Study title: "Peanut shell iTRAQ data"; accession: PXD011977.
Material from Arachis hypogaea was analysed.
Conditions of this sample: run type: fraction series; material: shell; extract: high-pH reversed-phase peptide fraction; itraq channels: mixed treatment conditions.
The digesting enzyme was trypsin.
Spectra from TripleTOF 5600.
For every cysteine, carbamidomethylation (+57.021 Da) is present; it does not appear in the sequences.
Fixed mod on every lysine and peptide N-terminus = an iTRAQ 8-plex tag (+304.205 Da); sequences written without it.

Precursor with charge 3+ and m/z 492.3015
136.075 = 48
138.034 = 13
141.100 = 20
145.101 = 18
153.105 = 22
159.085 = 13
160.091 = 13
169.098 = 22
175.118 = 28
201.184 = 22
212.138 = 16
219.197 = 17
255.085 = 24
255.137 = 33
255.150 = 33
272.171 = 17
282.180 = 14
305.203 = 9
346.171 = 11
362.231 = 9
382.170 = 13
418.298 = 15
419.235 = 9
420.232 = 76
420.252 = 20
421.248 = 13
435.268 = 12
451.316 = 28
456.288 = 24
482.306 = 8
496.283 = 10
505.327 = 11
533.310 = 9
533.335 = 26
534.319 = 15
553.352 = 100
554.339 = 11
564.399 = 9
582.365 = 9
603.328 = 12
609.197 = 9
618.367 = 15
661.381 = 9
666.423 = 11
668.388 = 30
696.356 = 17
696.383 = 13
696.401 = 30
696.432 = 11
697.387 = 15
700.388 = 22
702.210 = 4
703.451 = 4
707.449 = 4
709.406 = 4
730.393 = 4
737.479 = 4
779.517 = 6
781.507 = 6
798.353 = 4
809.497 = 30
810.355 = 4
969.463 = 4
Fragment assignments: 175.12 = y1 +R; 272.17 = y2 +P; 456.29 = y4 +AL; 553.35 = y5 +P; 666.42 = y6 +L; 779.52 = y7 +L; 420.23 = b1 +D; 533.31 = b2 +L; 696.38 = b3 +Y; 255.15 = y2-NH3; 505.33 = a2; 668.39 = a3; 282.18 = int LPA; 136.08 = immonium Y
Possible identities:
* DLYLLPALPR | 0.99
Elemental formula: C63[13C]7H115N16[15N]O17